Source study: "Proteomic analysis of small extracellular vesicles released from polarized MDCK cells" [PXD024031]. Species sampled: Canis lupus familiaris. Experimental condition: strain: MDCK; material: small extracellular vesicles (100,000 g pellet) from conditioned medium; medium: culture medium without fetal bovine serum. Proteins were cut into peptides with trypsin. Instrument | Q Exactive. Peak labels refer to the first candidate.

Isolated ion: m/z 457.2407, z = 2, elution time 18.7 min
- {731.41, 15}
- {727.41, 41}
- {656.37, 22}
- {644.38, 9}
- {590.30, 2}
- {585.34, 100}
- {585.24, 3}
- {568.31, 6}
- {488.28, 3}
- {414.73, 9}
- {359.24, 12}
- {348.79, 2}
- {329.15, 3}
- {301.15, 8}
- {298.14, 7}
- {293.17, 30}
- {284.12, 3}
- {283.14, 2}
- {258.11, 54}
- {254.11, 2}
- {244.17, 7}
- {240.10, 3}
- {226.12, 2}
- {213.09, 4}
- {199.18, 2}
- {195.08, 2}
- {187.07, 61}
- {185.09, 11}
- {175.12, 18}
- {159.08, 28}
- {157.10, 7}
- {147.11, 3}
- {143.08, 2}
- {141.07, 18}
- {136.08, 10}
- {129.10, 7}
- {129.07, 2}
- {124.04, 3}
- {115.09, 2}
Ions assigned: 585.34 is y5, 187.07 is b2, 258.11 is b3, 727.41 is y7, 293.17 is y5^2, 159.08 is a2, 656.37 is y6, 175.12 is y1, 359.24 is y3, 301.15 is a4, 298.14 is internal-APE, 568.31 is y5-17, 329.15 is b4, 488.28 is y4, 240.10 is b3-18, 143.08 is internal-AA, 115.09 is internal-AA-28
Sequences that fit:
#1 GEAAPEALR | 0.99
Molecular formula: C38H64N12O14
Theoretical neutral mass: 912.4665 Da
Precursor error: +0.4 ppm
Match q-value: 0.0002
Species: Canis lupus
Neutral mass: 912.467 Da
Stretches of unproven order: G1-E2, A7-L8